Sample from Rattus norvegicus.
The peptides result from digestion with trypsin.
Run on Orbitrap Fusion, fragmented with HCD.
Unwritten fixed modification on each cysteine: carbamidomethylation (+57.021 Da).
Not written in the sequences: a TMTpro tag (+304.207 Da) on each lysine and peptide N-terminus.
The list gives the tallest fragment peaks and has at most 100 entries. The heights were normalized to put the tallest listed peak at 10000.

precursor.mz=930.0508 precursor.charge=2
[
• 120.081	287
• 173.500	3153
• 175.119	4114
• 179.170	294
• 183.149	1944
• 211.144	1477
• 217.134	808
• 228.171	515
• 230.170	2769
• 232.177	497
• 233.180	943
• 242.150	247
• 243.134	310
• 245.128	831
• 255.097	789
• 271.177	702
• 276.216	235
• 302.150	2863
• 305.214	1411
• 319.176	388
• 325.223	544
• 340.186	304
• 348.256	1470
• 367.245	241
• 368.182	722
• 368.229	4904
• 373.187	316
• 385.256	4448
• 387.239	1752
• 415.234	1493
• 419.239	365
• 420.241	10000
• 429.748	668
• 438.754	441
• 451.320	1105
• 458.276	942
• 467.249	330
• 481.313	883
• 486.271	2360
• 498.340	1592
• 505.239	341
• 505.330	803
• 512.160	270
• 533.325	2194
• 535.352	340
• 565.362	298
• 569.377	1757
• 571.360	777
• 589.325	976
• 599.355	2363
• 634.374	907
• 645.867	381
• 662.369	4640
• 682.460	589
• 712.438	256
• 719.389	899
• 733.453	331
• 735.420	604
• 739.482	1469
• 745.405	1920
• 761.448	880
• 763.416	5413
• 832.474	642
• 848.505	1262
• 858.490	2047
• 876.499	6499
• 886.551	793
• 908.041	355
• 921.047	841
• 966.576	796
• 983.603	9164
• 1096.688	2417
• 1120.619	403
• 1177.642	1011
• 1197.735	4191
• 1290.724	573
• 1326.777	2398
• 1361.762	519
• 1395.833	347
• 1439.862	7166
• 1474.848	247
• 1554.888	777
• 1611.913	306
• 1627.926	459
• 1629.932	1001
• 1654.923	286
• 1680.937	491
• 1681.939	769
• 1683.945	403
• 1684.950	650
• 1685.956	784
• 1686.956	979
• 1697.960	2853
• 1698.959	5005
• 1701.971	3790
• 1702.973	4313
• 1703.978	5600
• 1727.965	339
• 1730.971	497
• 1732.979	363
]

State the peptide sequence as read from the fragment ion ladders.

The neutral mass of the precursor (m/z 930.0508, 2+) is 1858.087 Da.

y series, read from the C-terminus, beginning at water plus a proton (19.018):
y1 175.119: +156.101 = R
y3 385.256: +210.137 = a gap, perhaps L/I + P
y4 498.340: +113.084 = L/I
y5 569.377: +71.037 = A
y6 682.460: +113.083 = L/I
y7 739.482: +57.022 = G
y8 886.551: +147.069 = F
y9 983.603: +97.052 = P
y10 1096.688: +113.085 = L/I
y11 1197.735: +101.047 = T
y12 1326.777: +129.042 = E
y13 1439.862: +113.085 = L/I
Difference between MH+ and the last y ion: 419.23 = D with the terminal +304.21

b ladder as read from the N-terminus, with a proton (1.007) as the base:
b1 420.241: +419.234 = D with the terminal +304.21
b2 533.325: +113.084 = L/I
b3 662.369: +129.044 = E
b4 763.416: +101.047 = T
b5 876.499: +113.083 = L/I
b7 1120.619: +244.120 = a gap, perhaps F + P, or L/I + M
b8 1177.642: +57.023 = G
b9 1290.724: +113.082 = L/I
b10 1361.762: +71.038 = A
b11 1474.848: +113.086 = L/I
MH+ less water exceeds the last b ion by 366.24, corresponding to an unread stretch

Combined: DLETLPFGLAL[gap 210.137]R. These steps give only the mass of each gap. L is written for L/I.

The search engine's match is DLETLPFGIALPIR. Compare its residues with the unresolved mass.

210.137 Da is PI, whose residues add up to 210.137.
The whole peptide comes to 1858.089 Da, against 1858.087 measured.

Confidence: very high
Fragment ions:
b1	420.241
y9	983.603
y13	1439.862
b5	876.499
b4	763.416
y3-NH3	368.229
b3	662.369
y3	385.256
y11	1197.735
y1	175.119
int PFG	302.150
y10	1096.688
y12	1326.777
int PFGIAL	599.355
int PFGIA	486.271
b2	533.325
b5-H2O	858.490
int LP-CO	183.149
b4-H2O	745.405
y5	569.377
y4	498.340
int LPFG	415.234
int LP	211.144
y7	739.482
whole tag	305.214
a5	848.505
b8	1177.642
a3	634.374
y4-NH3	481.313
parent-H2O++	921.047
int PF	245.128
int PF-CO	217.134
a2	505.330
y9-NH3	966.576
y8	886.551
y2-NH3	271.177
a4	735.420
y6	682.460
b9	1290.724
b10	1361.762
b7	1120.619
int LE	243.134
immonium F	120.081
b11	1474.848
int GIA	242.150
y3-H2O	367.245